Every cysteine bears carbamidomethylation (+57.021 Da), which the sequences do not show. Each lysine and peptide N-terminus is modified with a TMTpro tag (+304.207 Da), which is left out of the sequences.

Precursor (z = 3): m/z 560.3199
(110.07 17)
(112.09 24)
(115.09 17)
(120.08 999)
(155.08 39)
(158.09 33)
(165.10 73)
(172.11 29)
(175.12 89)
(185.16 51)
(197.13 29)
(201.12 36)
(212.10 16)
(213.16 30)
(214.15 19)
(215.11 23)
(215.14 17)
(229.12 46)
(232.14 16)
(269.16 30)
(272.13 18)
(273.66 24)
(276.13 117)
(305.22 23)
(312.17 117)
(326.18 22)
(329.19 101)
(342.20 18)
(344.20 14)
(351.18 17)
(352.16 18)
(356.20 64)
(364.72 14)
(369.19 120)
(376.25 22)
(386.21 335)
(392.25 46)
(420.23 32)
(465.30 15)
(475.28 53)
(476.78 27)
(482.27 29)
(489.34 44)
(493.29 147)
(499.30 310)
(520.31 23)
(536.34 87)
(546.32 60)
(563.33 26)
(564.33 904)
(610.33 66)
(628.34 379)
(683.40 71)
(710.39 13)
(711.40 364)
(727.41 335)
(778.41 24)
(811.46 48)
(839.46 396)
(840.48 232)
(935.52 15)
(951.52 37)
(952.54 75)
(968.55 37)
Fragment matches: 175.12: y1 +R; 232.14: y2 +G; 329.19: y3 +P; 165.10: y3++; 386.21: y4 +G; 499.30: y5 +L; 628.34: y6 +E; 727.41: y7 +V; 968.55: y9 +QL; 392.25: b1 +S; 493.29: b2 +T; 564.33: b3 +A; 711.40: b4 +F; 839.46: b5 +Q; 952.54: b6 +L; 158.09: y1-NH3; 215.11: y2-NH3; 312.17: y3-NH3; 369.19: y4-NH3; 482.27: y5-NH3; 610.33: y6-H2O; 951.52: y9-NH3; 475.28: b2-H2O; 546.32: b3-H2O; 935.52: b6-NH3; 465.30: a2; 536.34: a3; 683.40: a4; 811.46: a5; 155.08: internal GP; 185.16: internal LV-CO; 201.12: internal VE-CO; 212.10: internal GPG; 213.16: internal LV; 229.12: internal VE; 276.13: internal FQ; 342.20: internal LVE; 112.09: imm R-NH3; 120.08: imm F; 305.22: tag ion
Proposed peptide: STAFQLVELGPGR (99%)
Elemental formula: C69[13C]7H124N18[15N]2O22
Calculated monoisotopic mass: 1677.9375 Da
Precursor error: +0.2 ppm
Share of listed intensity explained: 88%
Cleavages seen: 12 of 12
Protein match: Protein arginine methyltransferase NDUFAF7, mitochondrial (NDUFAF7, Q7L592)
Species: Homo sapiens
Observed mass: 1677.938 Da
Residues the ladder does not order: none

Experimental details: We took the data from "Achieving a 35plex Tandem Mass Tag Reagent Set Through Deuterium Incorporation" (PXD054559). The sample material stems from Homo sapiens. Sample conditions: material: cells. Protein cleavage by trypsin. Fragmentation type: HCD.